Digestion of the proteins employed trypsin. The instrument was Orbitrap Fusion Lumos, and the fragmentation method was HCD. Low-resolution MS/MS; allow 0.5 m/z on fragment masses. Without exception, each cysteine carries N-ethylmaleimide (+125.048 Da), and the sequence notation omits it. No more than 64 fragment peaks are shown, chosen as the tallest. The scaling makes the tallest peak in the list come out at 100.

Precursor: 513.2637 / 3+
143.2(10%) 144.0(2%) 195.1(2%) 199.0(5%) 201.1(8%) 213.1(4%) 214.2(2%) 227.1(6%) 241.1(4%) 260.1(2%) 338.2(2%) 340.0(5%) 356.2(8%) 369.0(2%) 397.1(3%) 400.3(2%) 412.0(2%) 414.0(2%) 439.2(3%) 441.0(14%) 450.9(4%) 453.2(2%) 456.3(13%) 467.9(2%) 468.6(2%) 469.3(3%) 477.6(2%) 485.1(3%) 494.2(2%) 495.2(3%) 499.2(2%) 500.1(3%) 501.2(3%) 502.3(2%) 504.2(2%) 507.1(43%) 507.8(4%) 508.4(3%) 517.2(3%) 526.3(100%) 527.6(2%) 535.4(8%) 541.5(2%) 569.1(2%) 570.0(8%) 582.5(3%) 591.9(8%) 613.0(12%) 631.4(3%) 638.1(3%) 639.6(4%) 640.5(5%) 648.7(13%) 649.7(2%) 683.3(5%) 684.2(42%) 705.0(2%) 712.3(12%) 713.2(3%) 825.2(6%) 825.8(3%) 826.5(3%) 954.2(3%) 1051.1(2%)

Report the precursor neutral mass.
Result 1536.769 Da; calc: (m/z − 1.00728) × 3.

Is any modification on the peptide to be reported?
Modifications to report: none.

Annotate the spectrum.
397.1 y3 +HLK, 199.0 y3²⁺, 613.0 y5 +SE, 712.3 y6 +V, 954.2 y8 +EI, 640.5 y11²⁺ +DIP, 705.0 y12²⁺ +E, 639.6 b11²⁺, 526.3 y9²⁺ or y4

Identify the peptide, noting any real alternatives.
* EEDIPEIVSEHLK (confidence 0.99)

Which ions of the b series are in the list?
b11.

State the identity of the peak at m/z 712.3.
The ion at m/z 712.3 is y6, corresponding to the last 6 residues (VSEHLK), charge 1+.